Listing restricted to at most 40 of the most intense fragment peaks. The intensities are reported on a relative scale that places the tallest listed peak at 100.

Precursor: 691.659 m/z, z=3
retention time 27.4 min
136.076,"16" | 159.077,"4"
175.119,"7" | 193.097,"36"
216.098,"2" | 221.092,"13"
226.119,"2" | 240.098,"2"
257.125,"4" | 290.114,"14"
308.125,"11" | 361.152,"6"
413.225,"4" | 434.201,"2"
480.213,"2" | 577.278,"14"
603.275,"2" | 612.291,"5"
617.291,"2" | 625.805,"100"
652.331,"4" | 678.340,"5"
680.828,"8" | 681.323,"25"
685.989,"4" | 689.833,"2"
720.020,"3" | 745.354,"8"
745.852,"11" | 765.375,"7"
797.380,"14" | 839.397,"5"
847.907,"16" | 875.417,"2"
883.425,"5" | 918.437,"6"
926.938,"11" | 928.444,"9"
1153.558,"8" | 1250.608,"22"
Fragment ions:
175.119,y1
413.225,y3
678.340,y5
765.375,y6
928.444,y7
1153.558,y9
577.278,y9(2+)
1250.608,y10
625.805,y10(2+)
689.833,y11(2+)
797.380,y13(2+)
847.907,y14(2+)
883.425,y15(2+)
926.938,y16(2+)
221.092,b2
308.125,b3
480.213,b5
617.291,y10-NH3(2+)
680.828,y11-H2O(2+)
681.323,y11-NH3(2+)
745.354,y12-NH3(2+)
839.397,y14-NH3(2+)
918.437,y16-NH3(2+)
290.114,b3-H2O
361.152,b4-H2O
193.097,a2
685.989,prec-NH3(3+)
159.077,int(SA)
216.098,int(SQ)
226.119,int(QP)
257.125,int(QQ)
136.076,imm. Y
745.852,y12-NH3(2+) M+1
Candidate peptides:
1) GYSATSQQPPQYSHQTHR | 99%
Mods: none
Formula: C88H129N29O30
Calculated monoisotopic mass: 2071.9460 Da
Explained intensity: 95%
Cleavages seen: 12 of 17
Taxon: Homo sapiens
Precursor neutral mass: 2071.955 Da

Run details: Taxonomy: Homo sapiens. Ion dissociation was performed by HCD.